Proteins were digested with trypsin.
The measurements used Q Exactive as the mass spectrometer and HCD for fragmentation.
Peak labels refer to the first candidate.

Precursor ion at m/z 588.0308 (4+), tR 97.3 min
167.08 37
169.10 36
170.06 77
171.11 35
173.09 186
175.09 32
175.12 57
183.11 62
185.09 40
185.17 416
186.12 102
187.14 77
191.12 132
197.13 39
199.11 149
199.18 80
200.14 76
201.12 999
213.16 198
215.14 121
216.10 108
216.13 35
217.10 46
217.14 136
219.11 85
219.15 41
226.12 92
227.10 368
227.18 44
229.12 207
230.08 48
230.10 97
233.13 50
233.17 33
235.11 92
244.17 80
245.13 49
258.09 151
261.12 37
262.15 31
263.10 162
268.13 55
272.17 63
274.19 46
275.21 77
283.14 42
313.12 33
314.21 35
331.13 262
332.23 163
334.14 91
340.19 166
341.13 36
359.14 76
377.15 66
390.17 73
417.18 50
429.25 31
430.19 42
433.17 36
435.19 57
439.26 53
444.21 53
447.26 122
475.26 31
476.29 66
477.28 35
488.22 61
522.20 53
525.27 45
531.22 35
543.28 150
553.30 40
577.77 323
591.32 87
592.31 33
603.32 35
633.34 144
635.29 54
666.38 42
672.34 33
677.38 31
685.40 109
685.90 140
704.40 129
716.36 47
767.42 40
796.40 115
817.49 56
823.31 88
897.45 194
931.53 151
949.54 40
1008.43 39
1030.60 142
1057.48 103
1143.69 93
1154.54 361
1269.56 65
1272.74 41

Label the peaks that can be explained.
275.21 y2
332.23 y3
447.26 y4
633.34 y5
796.40 y6
897.45 y7
1057.48 y8
1154.54 y9
577.77 y9^2
1269.56 y10
635.29 y10^2
213.16 b2
314.21 b3
543.28 b5
429.25 y4-H2O
525.27 b5-H2O
672.34 b6-H2O
185.17 a2
313.12 int TND-H2O
331.13 int TND
334.14 int DFA
341.13 int PC[+57.0215]T-H2O
359.14 int PC[+57.0215]T
377.15 int NDF
435.19 int DFAT
444.21 int LTND
522.20 int PC[+57.0215]TY

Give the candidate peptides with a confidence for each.
VLTNDFATAFDPC[+57.0215]TYWDGKK, near certain

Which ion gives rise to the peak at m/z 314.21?
m/z 314.21 is due to b3, that is, the first 3 residues (VLT), charge 1+.

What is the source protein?
Hydrazine synthase subunit alpha (kuste2861, Q1Q0T2, Kuenenia stuttgartiensis), residues 98 to 117.

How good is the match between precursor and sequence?
The computed m/z is 588.0269; the error is therefore +6.7 ppm.